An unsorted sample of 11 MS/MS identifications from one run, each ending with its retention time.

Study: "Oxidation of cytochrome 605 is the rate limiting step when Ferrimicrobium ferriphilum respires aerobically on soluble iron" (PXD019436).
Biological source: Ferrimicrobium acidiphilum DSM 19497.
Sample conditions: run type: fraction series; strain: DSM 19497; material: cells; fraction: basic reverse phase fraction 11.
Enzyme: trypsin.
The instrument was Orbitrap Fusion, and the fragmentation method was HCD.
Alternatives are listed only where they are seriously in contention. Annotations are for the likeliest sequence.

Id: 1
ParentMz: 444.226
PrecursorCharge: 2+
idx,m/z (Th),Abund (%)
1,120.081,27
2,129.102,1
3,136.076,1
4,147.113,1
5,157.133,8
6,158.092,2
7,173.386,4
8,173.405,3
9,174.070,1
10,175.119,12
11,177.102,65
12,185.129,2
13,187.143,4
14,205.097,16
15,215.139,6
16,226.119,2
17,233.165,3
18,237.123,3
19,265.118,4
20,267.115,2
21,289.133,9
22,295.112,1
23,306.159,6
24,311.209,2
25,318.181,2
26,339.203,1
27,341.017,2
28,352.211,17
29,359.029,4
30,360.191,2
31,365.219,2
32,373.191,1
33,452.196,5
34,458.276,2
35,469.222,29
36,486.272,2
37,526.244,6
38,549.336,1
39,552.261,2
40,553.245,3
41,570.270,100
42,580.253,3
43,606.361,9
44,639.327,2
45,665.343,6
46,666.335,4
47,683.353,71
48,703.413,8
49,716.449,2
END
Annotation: y1 175.119; y2 306.159; y3 469.222; y4 570.270; y5 683.353; b2 205.097; b3 318.181; y1-NH3 158.092; y2-NH3 289.133; y3-NH3 452.196; y4-H2O 552.261; y4-NH3 553.245; y5-H2O 665.343; a2 177.102; internal IT-CO 187.143; internal IT 215.139; internal TY-CO 237.123; internal TY 265.118; internal YM-CO 267.115; internal YM 295.112; imm(F) 120.081; imm(Y) 136.076
Likeliest peptide: GFITYMR 99%
tR = 29.2 min

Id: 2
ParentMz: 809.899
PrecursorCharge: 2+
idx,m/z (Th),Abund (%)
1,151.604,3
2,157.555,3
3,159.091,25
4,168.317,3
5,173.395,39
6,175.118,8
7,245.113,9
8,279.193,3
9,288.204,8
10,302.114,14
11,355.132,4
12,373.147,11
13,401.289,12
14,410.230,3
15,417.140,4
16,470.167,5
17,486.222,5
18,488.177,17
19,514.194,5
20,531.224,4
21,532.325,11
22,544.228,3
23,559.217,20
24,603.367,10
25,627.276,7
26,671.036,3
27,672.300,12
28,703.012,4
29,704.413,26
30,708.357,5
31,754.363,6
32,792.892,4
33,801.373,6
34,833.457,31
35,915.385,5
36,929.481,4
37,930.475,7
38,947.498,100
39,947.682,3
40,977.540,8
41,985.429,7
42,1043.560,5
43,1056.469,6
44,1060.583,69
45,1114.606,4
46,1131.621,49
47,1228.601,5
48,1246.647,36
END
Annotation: y1 175.118; y2 288.204; y3 401.289; y4 532.325; y5 603.367; y6 704.413; y7 833.457; y8 947.498; y9 1060.583; y10 1131.621; y11 1246.647; b3 373.147; b4 488.177; b5 559.217; b6 672.300; b8 915.385; y8-H2O 929.481; y8-NH3 930.475; y9-NH3 1043.560; y12-NH3^2 708.357; b4-H2O 470.167; a5 531.224; internal DW 302.114; internal DWD 417.140; imm(W) 159.091
Likeliest peptide: ADWDALNETAMLLR 99%
tR = 42.3 min

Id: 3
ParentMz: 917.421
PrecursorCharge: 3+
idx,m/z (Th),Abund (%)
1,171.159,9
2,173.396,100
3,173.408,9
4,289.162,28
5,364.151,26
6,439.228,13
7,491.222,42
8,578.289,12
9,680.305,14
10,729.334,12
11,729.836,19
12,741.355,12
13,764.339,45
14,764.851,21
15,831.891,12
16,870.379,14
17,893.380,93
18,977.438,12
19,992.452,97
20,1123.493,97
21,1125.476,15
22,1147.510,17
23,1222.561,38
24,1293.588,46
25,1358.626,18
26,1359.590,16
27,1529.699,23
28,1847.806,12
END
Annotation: y2 289.162; y4 491.222; y6 764.339; y7 893.380; y8 992.452; y9 1123.493; y10 1222.561; y11 1293.588; b3 364.151; b5 578.289; b6 741.355; b10 1147.510
Likeliest peptide: YEAITYEGYGPGGVAVMVEC[Carbamidomethyl]LSDNR 99%
tR = 43.6 min

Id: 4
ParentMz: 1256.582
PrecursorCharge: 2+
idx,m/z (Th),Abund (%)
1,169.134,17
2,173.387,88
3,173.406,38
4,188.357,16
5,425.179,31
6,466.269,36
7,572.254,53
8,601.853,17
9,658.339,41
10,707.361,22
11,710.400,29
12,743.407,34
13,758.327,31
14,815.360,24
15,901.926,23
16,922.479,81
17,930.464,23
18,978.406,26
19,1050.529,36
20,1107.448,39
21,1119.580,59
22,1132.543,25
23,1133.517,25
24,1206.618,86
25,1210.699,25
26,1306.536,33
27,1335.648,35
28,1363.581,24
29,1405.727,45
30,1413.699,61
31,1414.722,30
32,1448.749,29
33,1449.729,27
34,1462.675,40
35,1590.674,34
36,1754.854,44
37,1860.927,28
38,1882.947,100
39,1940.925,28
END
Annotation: y4 466.269; y6 710.400; y8 922.479; y9 1050.529; y11 1206.618; y13 1405.727; y16 1754.854; y17 1940.925; b4 425.179; b5 572.254; b6 758.327; b7 815.360; b8 978.406; b9 1107.448; b11 1306.536; b12 1363.581; b14 1590.674
Likeliest peptide: TGEHFWGYEAQGVQPDMITFAK 99%
tR = 36.6 min

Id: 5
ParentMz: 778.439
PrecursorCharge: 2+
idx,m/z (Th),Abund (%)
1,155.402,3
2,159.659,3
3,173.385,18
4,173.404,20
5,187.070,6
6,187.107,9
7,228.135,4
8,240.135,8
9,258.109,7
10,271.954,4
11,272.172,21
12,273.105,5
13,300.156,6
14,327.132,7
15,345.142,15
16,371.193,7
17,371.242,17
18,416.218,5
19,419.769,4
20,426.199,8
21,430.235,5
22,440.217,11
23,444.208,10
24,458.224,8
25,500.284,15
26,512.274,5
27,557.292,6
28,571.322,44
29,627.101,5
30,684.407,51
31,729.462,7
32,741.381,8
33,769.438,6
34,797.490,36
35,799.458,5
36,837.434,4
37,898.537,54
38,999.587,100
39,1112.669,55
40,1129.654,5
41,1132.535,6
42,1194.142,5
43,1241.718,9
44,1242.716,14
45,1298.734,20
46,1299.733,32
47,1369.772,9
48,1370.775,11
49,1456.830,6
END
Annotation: y2 272.172; y3 371.242; y4 500.284; y5 571.322; y6 684.407; y7 797.490; y8 898.537; y9 999.587; y10 1112.669; y11 1241.718; y12 1298.734; y13 1369.772; b2 187.107; b5 444.208; b6 557.292; b3-H2O 240.135; b5-H2O 426.199; b8-H2O 741.381; a5 416.218; parent-H2O^2 769.438; internal GE 187.070; internal AGE 258.109; internal GEL 300.156; internal SAGE 345.142; internal AGEL 371.193; y11 M+1 1242.716; y12 M+1 1299.733; y13 M+1 1370.775
Likeliest peptide: VSAGELTTLIAEVPR 99%
tR = 40.3 min

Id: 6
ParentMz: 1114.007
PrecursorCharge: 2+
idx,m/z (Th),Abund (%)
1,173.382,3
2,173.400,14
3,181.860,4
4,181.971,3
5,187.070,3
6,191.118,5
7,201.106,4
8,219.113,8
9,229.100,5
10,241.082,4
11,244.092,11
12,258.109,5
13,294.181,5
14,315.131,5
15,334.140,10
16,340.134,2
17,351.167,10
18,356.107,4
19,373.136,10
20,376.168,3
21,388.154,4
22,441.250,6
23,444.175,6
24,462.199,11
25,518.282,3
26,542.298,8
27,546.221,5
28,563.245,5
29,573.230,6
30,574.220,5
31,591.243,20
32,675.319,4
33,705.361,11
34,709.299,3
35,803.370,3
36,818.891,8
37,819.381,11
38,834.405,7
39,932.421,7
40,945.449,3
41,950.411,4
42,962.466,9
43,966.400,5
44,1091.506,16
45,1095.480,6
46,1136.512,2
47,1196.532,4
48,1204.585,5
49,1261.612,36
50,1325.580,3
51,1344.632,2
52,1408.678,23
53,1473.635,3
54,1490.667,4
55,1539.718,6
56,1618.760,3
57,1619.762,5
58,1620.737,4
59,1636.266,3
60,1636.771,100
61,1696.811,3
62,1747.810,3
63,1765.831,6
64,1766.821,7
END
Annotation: y2 294.181; y3 441.250; y4 542.298; y5 705.361; y6 834.405; y7 962.466; y8 1091.506; y9 1204.585; y10 1261.612; y11 1408.678; y12 1539.718; y13 1636.771; y13^2 818.891; y14 1765.831; b2 219.113; b3 334.140; b4 462.199; b5 591.243; b8 966.400; b10 1136.512; y13-H2O 1618.760; y14-H2O 1747.810; b5-H2O 573.230; b5-NH3 574.220; a2 191.118; a5 563.245; internal AD 187.070; internal PM-CO 201.106; internal PM 229.100; internal DQ 244.092; internal QE 258.109; internal ADQ 315.131; internal DQE 373.136; internal PMF 376.168; internal ADQE 444.175; internal PMFGIE 675.319; y13-H2O M+1 1619.762; y14 M+1 1766.821
Likeliest peptide: FADQEPMFGIEQEYTFFK 99%
tR = 43.9 min

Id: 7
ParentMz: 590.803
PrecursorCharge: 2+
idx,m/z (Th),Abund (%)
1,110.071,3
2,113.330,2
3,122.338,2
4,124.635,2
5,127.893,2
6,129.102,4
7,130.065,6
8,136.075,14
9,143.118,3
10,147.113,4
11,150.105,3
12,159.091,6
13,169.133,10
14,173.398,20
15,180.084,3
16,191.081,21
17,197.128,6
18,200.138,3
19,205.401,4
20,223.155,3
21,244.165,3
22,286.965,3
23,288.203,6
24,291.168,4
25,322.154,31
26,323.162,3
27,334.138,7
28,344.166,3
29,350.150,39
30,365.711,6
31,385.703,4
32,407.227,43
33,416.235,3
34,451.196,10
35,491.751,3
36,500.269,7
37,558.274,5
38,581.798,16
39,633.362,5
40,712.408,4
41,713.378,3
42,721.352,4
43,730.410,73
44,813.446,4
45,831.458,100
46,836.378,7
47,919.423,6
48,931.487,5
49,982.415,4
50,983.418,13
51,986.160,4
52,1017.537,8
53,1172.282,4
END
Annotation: y1 147.113; y3 291.168; y6 633.362; y7 730.410; y7^2 365.711; y8 831.458; y8^2 416.235; y9 1017.537; b2 350.150; b3 451.196; y1-H2O 129.102; y7-H2O 712.408; y7-NH3 713.378; y8-H2O 813.446; y8-H2O^2 407.227; y9-H2O^2 500.269; a2 322.154; parent-H2O^2 581.798; imm(Y) 136.075; imm(W) 159.091
Likeliest peptide: YWTPTQIGSK 99%
tR = 28.4 min

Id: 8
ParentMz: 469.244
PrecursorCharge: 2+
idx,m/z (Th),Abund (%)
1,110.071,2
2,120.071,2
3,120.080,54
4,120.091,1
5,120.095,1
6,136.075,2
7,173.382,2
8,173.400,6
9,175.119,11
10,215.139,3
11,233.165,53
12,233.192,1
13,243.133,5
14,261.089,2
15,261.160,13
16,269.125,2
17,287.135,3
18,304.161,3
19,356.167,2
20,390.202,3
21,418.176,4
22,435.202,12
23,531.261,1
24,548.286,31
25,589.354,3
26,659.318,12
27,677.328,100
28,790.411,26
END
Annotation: y1 175.119; y2 304.161; y3 435.202; y4 548.286; y5 677.328; y6 790.411; b2 261.160; b3 390.202; y2-NH3 287.135; y3-NH3 418.176; y4-NH3 531.261; y5-H2O 659.318; a2 233.165; internal LE-CO 215.139; internal LE 243.133; internal ME 261.089; imm(F) 120.080
Likeliest peptide: FLELMER 99%
tR = 32.0 min

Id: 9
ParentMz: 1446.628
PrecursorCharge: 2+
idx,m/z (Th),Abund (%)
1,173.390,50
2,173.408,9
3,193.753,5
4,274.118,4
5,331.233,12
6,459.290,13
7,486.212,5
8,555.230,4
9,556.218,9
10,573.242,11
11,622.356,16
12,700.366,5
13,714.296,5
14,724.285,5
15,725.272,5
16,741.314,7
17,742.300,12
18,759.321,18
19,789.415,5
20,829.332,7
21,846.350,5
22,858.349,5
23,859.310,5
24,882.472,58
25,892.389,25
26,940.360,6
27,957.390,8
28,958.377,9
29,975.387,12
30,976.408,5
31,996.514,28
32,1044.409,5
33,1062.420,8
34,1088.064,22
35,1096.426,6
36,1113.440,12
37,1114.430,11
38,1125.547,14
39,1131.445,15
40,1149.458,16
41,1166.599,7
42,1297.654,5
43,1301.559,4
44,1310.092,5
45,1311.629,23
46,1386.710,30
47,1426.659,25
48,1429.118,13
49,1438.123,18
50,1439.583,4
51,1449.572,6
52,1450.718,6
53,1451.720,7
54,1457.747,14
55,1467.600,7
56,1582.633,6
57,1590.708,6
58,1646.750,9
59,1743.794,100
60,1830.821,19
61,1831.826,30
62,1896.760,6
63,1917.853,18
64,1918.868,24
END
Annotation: y3 331.233; y4 459.290; y5 622.356; y7 882.472; y8 996.514; y9 1125.547; y10 1311.629; y11 1426.659; y13 1646.750; y14 1743.794; y15 1830.821; y16 1917.853; y22^2 1310.092; b2 274.118; b5 573.242; b6 759.321; b7 846.350; b8 975.387; b9 1062.420; b10 1149.458; b16 1896.760; y22-NH3^2 1301.559; b5-H2O 555.230; b5-NH3 556.218; b6-H2O 741.314; b6-NH3 742.300; b7-NH3 829.332; b8-H2O 957.390; b8-NH3 958.377; b9-H2O 1044.409; b10-H2O 1131.445; b13-NH3 1449.572; parent-NH3^2 1438.123; y15 M+1 1831.826; y16 M+1 1918.868
Likeliest peptide: SWGNQWSESSPGYDWENPYYQALK 99%
tR = 40.9 min

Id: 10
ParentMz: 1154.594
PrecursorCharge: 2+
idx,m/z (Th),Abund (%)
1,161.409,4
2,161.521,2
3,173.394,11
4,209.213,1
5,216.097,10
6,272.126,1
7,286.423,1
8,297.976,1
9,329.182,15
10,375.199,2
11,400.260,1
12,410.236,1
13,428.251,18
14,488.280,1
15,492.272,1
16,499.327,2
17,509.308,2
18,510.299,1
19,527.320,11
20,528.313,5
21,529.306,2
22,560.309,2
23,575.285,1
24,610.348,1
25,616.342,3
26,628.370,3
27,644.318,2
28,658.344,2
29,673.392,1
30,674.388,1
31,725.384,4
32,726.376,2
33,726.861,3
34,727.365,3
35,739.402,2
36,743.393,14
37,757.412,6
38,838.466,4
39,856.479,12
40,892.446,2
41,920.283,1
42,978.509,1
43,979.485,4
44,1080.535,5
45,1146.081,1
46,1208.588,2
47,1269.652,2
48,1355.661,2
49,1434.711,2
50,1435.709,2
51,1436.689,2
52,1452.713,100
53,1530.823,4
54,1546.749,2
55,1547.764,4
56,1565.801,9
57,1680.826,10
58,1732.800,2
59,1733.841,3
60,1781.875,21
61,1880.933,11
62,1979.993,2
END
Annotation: y3 375.199; y4 488.280; y5 616.342; y7 892.446; y8 979.485; y9 1080.535; y10 1208.588; y11 1355.661; y12 1452.713; y12^2 726.861; y13 1565.801; y14 1680.826; y15 1781.875; y16 1880.933; y17 1979.993; b2 216.097; b3 329.182; b4 428.251; b5 527.320; b6 628.370; b7 743.393; b8 856.479; y12-H2O 1434.711; b4-H2O 410.236; b5-H2O 509.308; b7-H2O 725.384; b8-H2O 838.466; a5 499.327; parent-NH3^2 1146.081; y12^2 M+1 727.365; y12-H2O M+1 1435.709
Likeliest peptide: SQIVVTDIPFQTSFEQIAER 99%
tR = 42.1 min

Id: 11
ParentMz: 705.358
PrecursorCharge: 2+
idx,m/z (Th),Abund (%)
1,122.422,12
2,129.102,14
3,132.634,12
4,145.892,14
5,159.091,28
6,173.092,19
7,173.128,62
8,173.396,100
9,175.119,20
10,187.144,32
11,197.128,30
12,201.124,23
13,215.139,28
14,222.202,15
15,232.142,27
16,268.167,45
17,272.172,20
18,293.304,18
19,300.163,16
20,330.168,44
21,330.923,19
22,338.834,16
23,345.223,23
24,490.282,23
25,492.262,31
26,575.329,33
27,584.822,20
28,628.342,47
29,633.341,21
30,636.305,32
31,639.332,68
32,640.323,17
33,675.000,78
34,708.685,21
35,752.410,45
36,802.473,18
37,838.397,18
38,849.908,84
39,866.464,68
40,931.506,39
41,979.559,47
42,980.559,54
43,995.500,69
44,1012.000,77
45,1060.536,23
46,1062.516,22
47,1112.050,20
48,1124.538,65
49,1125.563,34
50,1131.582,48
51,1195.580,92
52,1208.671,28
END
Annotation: y1 175.119; y2 232.142; y3 345.223; y4 492.262; y5 639.332; y6 752.410; y7 866.464; y8 995.500; y9 1124.538; y10 1195.580; b2 215.139; y5-CH4SO 575.329; y8-CH4SO 931.506; y10-CH4SO 1131.582; b2-H2O 197.128; b3-H2O 268.167; a2 187.144
Likeliest peptide: LTAEENLFM[Oxidation]IGR 99%
tR = 34.6 min